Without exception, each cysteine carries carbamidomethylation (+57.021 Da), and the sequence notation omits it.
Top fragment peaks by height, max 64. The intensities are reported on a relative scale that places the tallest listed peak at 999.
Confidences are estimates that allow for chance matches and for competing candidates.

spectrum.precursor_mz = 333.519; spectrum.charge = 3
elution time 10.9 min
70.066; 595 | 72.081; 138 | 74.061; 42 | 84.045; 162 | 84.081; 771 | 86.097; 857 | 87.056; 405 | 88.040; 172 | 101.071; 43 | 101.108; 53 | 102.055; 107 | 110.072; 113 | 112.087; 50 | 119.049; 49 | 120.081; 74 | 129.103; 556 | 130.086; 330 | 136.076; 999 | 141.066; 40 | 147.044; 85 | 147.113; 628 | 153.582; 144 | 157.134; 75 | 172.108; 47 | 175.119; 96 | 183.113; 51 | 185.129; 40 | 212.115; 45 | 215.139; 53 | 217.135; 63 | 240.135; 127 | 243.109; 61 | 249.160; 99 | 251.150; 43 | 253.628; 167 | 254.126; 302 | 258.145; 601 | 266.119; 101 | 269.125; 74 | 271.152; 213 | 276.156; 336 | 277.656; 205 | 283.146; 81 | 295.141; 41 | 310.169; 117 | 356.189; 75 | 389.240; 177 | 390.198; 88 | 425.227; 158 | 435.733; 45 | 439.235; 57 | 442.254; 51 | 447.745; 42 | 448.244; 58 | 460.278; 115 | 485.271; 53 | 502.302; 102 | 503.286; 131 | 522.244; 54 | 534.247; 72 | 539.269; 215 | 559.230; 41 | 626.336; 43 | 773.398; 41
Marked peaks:
147.113	y1 +K
74.061	y1++
276.156	y2 +E
389.240	y3 +L
460.278	y4 +A
271.152	b2 +NR
425.227	b4 +PG
539.269	b5 +N
129.103	y1-H2O
130.086	y1-NH3
258.145	y2-H2O
356.189	y7-NH3++
254.126	b2-NH3
522.244	b5-NH3
87.056	a1
157.134	AL-CO internal
185.129	AL internal
243.109	GNA internal
269.125	PGN internal
70.066	immonium P
84.045	immonium E-H2O
84.081	immonium K-NH3
86.097	immonium L/I
101.108	immonium K
102.055	immonium E
112.087	immonium R-NH3
Candidate: NRPGNALEK
Reliability: very strong
PTMs: none | Formula: C41H71N15O14 | Monoisotopic mass: 997.5305 Da | Explained intensity: 64% | Protein match: Cytochrome b-c1 complex subunit 1, mitochondrial (Uqcrc1, Q9CZ13) | Position in protein: 103-111 | Observed mass: 997.535 Da | Order taken from the database: N1-R2, P3-G4

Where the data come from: The sample under study is from Mus musculus. The sample: material: brain tryptic digest; dose: 100 ng peptide injected. Digestion: trypsin. MS2 spectra: HCD, acquired on Q Exactive.